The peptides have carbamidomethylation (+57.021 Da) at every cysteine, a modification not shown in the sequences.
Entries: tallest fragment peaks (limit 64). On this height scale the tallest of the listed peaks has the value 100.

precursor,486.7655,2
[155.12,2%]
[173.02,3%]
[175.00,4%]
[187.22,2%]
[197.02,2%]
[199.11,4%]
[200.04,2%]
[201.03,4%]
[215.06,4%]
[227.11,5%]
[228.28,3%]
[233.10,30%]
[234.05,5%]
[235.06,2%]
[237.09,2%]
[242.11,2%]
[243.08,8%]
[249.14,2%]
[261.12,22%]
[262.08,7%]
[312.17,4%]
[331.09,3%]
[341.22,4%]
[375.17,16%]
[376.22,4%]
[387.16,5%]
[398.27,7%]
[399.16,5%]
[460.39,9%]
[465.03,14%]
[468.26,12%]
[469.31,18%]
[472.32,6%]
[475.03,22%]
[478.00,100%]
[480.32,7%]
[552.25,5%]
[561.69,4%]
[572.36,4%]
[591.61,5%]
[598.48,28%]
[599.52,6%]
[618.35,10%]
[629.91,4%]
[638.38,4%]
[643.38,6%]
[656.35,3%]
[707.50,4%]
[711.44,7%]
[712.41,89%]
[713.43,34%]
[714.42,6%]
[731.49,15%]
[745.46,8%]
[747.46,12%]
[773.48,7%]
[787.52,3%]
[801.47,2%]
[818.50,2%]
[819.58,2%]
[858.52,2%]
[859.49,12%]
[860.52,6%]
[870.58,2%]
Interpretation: IFNLSGGEK[Label:13C(6)15N(2)], 99%
Mass error: -0.3 ppm | Backbone bonds with an ion: 6 of 8 | Order not shown by the fragments: L4-S5, G7-E8
Identified fragments: 478.00 is precursor-H2O²⁺, 712.41 is y7, 713.43 is y7+i, 233.10 is a2, 598.48 is y6, 261.12 is b2, 375.17 is b3, 468.26 is y5-NH3, 859.49 is y8, 398.27 is y4, 860.52 is y8+i, 599.52 is y6+i, 341.22 is y3, 376.22 is b3+i, 801.47 is b8-NH3, 818.50 is b8, 155.12 is y1

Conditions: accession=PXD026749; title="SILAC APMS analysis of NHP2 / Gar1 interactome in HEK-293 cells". This one is from Homo sapiens. Experimental condition: strain: HEK293 Flp-In T-REx; material: GFP-Trap immunoprecipitate from whole-cell extract; treatment: doxycycline induction of GFP-tagged bait; time: 3 h induction; extract: SDS-PAGE gel slices, in-gel trypsin digest; mixed silac conditions: parental control cells (light), GFP-NHP2 (medium), GFP-GAR1 (heavy). Cleaved with trypsin. The mass spectrometer was LTQ Orbitrap Elite. Expect fragment mass errors of up to 0.5 m/z.